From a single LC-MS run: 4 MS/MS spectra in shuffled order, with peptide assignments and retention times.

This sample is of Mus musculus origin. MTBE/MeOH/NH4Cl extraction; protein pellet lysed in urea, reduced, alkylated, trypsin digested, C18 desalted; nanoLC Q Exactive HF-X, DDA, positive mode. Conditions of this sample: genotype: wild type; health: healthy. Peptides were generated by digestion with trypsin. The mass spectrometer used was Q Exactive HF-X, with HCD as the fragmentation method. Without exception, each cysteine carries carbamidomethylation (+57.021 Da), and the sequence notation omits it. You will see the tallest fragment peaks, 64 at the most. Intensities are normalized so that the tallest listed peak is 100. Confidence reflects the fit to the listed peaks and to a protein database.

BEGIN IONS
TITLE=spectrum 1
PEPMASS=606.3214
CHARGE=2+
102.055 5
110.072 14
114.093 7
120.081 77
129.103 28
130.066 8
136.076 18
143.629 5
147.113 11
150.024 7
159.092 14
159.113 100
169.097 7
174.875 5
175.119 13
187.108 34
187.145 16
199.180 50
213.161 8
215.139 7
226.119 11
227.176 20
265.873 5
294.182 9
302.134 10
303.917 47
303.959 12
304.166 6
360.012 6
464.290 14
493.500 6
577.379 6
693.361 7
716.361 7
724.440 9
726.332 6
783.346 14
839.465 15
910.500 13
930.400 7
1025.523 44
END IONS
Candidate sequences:
1. SVDADFLGLFK | almost certain, 99%
Fragment assignments: y(1) (147.11) | y(2) (294.18) | y(4) (464.29) | y(5) (577.38) | y(6) (724.44) | y(7) (839.47) | y(8) (910.50) | y(9) (1025.52) | b(2) (187.11) | b(3) (302.13) | y(1)-H2O (129.10) | b(2)-H2O (169.10) | a(2) (159.11) | F immonium (120.08)
Retention time: 108.1 min

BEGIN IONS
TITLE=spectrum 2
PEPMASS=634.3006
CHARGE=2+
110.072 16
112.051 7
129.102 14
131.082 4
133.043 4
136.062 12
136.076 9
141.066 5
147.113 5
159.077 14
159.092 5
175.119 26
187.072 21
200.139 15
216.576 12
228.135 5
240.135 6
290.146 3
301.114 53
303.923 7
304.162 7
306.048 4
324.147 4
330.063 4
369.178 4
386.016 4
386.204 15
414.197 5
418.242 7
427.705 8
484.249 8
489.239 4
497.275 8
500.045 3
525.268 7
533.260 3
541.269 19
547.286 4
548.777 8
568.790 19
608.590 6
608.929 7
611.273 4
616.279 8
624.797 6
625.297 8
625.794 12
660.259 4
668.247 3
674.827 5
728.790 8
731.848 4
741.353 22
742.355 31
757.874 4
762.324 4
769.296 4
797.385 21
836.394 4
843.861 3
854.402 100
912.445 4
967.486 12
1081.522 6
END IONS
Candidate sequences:
1. GENIGYSEKDR | almost certain, 99%
Fragment assignments: y(1) (175.12) | y(2) (290.15) | y(3) (418.24) | y(4) (547.29) | y(6) (797.39) | y(7) (854.40) | y(7)++ (427.71) | y(8) (967.49) | y(8)++ (484.25) | y(9) (1081.52) | y(9)++ (541.27) | b(2) (187.07) | b(3) (301.11) | b(4) (414.20) | y(7)-H2O (836.39) | b(6)-H2O (616.28) | a(2) (159.08) | a(4) (386.20) | p-H2O++ (625.30) | int NI-CO (200.14) | int NI (228.14) | Y immonium (136.08) | p-H2O++ M+1 (625.79)
Retention time: 41.0 min

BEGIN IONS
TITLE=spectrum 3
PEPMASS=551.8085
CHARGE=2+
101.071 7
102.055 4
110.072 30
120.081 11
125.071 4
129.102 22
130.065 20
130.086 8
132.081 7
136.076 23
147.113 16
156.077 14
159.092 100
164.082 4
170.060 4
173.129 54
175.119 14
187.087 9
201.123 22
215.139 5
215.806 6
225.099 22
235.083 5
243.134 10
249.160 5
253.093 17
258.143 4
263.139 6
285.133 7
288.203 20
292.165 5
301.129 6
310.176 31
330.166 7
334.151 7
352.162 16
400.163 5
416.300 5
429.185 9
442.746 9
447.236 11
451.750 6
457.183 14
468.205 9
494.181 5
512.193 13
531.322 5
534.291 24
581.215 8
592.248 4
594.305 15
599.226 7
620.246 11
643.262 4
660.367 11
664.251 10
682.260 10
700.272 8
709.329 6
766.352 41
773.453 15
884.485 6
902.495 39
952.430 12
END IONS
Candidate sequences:
1. TVELEDLKR | almost certain, 99%
Fragment assignments: y(1) (175.12) | y(3) (416.30) | y(4) (531.32) | y(5) (660.37) | y(6) (773.45) | y(7) (902.50) | y(7)++ (451.75) | b(2) (201.12) | b(3) (330.17) | y(7)-H2O (884.49) | y(7)-H2O++ (442.75) | a(2) (173.13) | E immonium (102.06)
Retention time: 61.9 min

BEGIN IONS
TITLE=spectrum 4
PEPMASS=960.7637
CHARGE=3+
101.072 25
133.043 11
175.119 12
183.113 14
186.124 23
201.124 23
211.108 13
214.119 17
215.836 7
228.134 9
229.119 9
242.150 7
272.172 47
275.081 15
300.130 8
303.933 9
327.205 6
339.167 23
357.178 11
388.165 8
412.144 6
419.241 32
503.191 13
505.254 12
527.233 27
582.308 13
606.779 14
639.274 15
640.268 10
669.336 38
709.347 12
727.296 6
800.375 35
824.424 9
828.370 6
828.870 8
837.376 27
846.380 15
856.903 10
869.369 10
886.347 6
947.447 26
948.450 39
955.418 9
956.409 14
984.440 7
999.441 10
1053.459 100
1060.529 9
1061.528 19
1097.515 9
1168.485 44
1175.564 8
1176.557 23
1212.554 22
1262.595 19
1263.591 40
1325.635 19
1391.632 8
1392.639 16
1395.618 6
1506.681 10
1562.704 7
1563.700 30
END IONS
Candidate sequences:
1. NVLTCHVCLDICNIDPSCGFGSWR | almost certain, 99%
Fragment assignments: y(1) (175.12) | y(4) (505.25) | y(6) (709.35) | y(7) (869.37) | y(8) (956.41) | y(9) (1053.46) | y(9)++ (527.23) | y(10) (1168.49) | y(12) (1395.62) | b(2) (214.12) | b(3) (327.21) | b(8) (984.44) | b(9) (1097.52) | b(10) (1212.55) | b(10)++ (606.78) | b(11) (1325.64) | b(14)++ (856.90) | a(2) (186.12) | int ICN (388.17) | int DICN (503.19) | C(cam) immonium (133.04)
Retention time: 101.6 min